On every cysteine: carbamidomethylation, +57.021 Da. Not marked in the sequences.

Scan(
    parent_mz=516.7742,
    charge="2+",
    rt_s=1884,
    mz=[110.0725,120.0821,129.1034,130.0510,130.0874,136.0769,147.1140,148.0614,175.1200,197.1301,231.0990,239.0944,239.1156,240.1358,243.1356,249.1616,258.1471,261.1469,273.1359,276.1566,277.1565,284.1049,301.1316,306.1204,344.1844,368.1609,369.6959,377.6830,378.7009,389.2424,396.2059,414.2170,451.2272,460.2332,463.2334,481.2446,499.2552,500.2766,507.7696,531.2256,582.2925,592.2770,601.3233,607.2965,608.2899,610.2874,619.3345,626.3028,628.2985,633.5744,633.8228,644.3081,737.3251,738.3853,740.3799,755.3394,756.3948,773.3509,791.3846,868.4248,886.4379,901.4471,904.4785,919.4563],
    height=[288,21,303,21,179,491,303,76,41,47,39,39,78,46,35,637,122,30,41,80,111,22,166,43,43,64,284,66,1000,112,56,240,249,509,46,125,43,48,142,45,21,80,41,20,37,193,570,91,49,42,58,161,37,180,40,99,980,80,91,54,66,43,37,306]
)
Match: IYHTELEK (prob. 0.99)
Modifications: none
Theoretical neutral mass: 1031.5288 Da
Share of listed intensity explained: 85%
Bonds covered: 6 of 7
Residues whose order the peaks leave open: T4-E5
Peak assignments:
| m/z | ion |
|---|---|
| 110.0725 | imm(H) |
| 129.1034 | y1-H2O |
| 130.0874 | y1-NH3 |
| 136.0769 | imm(Y) |
| 147.1140 | y1 |
| 231.0990 | int(TE) |
| 239.1156 | int(HT) |
| 243.1356 | int(EL) |
| 249.1616 | a2 |
| 258.1471 | y2-H2O |
| 273.1359 | int(YH-CO) |
| 276.1566 | y2 |
| 277.1565 | b2 |
| 301.1316 | int(YH) |
| 344.1844 | int(TEL) |
| 368.1609 | int(HTE) |
| 369.6959 | y6-H2O++ |
| 378.7009 | y6++ |
| 389.2424 | y3 |
| 396.2059 | b3-H2O |
| 414.2170 | b3 |
| 451.2272 | y7-H2O++ |
| 460.2332 | y7++ |
| 481.2446 | int(HTEL) |
| 500.2766 | y4-H2O |
| 507.7696 | precursor-H2O++ |
| 531.2256 | int(YHTE) |
| 601.3233 | y5-H2O |
| 619.3345 | y5 |
| 626.3028 | b5-H2O |
| 644.3081 | b5 |
| 738.3853 | y6-H2O |
| 756.3948 | y6 |
| 868.4248 | b7-H2O |
| 886.4379 | b7 |
| 901.4471 | y7-H2O |
| 919.4563 | y7 |

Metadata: Species of origin: Homo sapiens. Dissociation method: HCD.